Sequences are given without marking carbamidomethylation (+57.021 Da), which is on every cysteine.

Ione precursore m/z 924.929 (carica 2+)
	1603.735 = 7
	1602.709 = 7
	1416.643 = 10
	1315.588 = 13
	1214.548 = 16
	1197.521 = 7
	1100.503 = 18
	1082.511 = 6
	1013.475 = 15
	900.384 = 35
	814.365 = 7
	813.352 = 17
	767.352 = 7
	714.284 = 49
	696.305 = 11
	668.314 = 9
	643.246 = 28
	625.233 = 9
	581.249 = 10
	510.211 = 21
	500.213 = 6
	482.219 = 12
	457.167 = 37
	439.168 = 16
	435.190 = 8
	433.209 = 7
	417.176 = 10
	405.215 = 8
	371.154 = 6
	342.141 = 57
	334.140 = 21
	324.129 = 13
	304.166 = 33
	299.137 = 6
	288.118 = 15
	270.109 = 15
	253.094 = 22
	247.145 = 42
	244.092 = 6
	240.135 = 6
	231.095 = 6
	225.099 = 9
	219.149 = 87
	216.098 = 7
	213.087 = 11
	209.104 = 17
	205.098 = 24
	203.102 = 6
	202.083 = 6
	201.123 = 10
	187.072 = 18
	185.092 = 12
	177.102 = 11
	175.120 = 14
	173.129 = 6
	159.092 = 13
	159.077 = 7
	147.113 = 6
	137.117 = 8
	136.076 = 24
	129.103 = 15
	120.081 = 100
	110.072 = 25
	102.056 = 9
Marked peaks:
m/z 102.06: imm. E
m/z 110.07: imm. H
m/z 120.08: imm. F
m/z 159.09: imm. W
m/z 173.13: internal SL-28
m/z 177.10: internal FG-28
m/z 185.09: internal TT-18
m/z 187.07: y2-18
m/z 201.12: internal SL
m/z 202.08: internal NS
m/z 203.10: internal TT
m/z 205.10: internal FG
m/z 209.10: internal HA
m/z 216.10: internal TN
m/z 219.15: a2
m/z 225.10: internal DH-28
m/z 247.15: b2
m/z 253.09: internal DH
m/z 270.11: internal GET-18
m/z 288.12: internal GET
m/z 304.17: b3
m/z 324.13: y3-18
m/z 334.14: internal FGE
m/z 342.14: y3
m/z 405.22: a4
m/z 433.21: b4
m/z 435.19: internal FGET
m/z 457.17: y4
m/z 510.21: internal AWDH
m/z 625.23: y5-18
m/z 643.25: y5
m/z 714.28: y6
m/z 813.35: y7
m/z 814.37: b15-17^2+
m/z 900.38: y8
m/z 1013.48: y9
m/z 1100.50: y10
m/z 1197.52: y11-17
m/z 1214.55: y11
m/z 1315.59: y12
m/z 1416.64: y13
m/z 1602.71: y15
Match: VFGETTNSLSVAWDHAD - 99%
PTMs: none
Elemental formula: C81H117N21O29
Share of listed intensity explained: 81%
Backbone bonds with an ion: 13 of 16
Protein match: Collagen alpha-1(XII) chain (COL12A1, Q99715)
Protein positions: 2033-2049
Protein's organism: Homo sapiens
Observed mass: 1847.843 Da
Stretches of unproven order: V1-F2, H15-D17

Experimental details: The sample originates from Homo sapiens. The sample: material: breast tumour tissue (FFPE) spiked with super-SILAC mix. The experiment used HCD for fragmentation.